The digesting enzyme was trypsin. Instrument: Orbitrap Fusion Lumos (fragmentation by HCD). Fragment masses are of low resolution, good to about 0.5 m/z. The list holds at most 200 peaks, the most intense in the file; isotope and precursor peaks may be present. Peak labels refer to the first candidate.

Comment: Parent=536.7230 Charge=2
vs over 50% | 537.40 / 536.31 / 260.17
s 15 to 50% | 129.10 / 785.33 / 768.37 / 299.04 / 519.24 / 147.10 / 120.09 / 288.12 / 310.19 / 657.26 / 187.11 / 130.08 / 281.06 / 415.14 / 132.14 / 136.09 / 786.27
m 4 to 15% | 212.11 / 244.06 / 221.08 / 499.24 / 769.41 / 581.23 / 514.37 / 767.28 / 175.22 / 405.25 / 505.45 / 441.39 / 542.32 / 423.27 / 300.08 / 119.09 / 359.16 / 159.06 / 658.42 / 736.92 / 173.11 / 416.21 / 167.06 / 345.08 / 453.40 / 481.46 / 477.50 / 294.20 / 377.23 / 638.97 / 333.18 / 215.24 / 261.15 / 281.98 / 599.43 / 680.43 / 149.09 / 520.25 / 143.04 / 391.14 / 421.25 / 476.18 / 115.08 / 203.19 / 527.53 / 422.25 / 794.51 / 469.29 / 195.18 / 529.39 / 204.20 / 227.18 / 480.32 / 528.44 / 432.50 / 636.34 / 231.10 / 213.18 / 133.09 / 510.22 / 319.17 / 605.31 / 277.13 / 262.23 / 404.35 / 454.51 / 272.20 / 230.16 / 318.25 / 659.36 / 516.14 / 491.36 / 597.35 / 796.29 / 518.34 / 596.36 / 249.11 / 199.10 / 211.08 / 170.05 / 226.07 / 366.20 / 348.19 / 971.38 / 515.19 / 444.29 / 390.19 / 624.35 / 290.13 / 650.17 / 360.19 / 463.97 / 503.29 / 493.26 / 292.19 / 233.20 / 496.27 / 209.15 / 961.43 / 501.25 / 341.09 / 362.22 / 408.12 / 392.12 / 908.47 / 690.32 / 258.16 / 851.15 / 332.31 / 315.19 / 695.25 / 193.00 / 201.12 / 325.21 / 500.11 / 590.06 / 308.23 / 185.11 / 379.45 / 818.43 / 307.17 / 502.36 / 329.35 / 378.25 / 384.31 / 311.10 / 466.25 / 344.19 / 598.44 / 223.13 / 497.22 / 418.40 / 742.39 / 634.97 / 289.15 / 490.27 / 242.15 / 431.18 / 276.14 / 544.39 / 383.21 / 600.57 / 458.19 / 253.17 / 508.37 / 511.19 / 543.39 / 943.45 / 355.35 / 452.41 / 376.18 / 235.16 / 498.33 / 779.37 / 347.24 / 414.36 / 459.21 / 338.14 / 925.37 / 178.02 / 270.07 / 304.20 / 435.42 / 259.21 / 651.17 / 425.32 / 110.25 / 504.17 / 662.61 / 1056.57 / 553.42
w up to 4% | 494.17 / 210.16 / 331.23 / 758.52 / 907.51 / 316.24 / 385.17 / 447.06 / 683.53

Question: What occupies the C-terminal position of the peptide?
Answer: That is lysine (K).

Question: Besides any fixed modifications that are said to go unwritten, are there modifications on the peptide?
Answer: None.

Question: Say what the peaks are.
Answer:
260.17 → a2
129.10 → y1-H2O
785.33 → y6
147.10 → y1
288.12 → b2
310.19 → y2
657.26 → y5
136.09 → imm Y
786.27 → y6 13C
542.32 → y4
159.06 → imm W
658.42 → y5 13C
416.21 → b3
971.38 → y7
292.19 → y2-H2O
543.39 → y4 13C
270.07 → b2-H2O

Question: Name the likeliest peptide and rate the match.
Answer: TWQDCEYK, probability 99%

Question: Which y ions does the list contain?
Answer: y1, y2, y4, y5, y6 and y7.